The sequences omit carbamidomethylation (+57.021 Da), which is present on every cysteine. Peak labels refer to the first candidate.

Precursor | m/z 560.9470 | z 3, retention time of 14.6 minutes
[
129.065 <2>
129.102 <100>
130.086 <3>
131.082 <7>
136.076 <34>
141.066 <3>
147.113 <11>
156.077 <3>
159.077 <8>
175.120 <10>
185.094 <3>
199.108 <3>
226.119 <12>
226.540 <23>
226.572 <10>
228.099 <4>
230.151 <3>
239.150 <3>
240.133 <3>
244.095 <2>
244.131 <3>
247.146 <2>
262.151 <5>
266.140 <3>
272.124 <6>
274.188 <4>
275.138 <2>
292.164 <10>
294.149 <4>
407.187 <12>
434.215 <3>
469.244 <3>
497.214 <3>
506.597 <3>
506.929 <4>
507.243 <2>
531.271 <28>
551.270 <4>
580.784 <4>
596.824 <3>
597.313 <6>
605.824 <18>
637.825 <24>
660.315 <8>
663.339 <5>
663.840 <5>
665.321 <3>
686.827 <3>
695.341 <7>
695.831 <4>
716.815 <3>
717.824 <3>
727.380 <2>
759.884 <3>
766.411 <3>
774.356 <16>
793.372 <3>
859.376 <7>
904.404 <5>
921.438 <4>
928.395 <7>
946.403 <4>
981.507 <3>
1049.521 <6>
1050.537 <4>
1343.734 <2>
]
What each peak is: 147.113 -> y1 +K, 294.149 -> y2 +M[Oxidation], 665.321 -> y5 +EEL, 793.372 -> y6 +Q, 921.438 -> y7 +Q, 1049.521 -> y8 +K, 637.825 -> y10++ +PQ, 695.341 -> y11++ +D, 506.597 -> y12+++ +K, 292.164 -> b2 +YK, 407.187 -> b3 +D, 129.102 -> y1-H2O, 130.086 -> y1-NH3, 230.151 -> y2-CH4SO, 904.404 -> y7-NH3, 580.784 -> y9-NH3++, 605.824 -> y10-CH4SO++, 663.339 -> y11-CH4SO++, 686.827 -> y11-NH3++, 275.138 -> b2-NH3, 469.244 -> int(KDPQ), 136.076 -> Y immonium, 506.929 -> y12+++ isotope, 663.840 -> y11-CH4SO++ isotope
Best candidate: YKDPQKQQEELM[Oxidation]K
Confidence in the match: very high, 99%
Calculated monoisotopic mass: 1679.8189 Da
Mass error: +0.2 ppm
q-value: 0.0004
Protein: Membrane protein insertase YidC (yidC, H9UCU1)
Organism: Fervidobacterium pennivorans
Stretches of unproven order: P4-Q5, E9-L11

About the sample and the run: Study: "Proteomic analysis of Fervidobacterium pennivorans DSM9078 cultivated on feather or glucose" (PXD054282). Sample source (organism): Fervidobacterium pennivorans DSM 9078. Recorded for this sample: strain: DSM 9078; genome: CP003260. Digest: trypsin. The measurements were made on Orbitrap Exploris 480.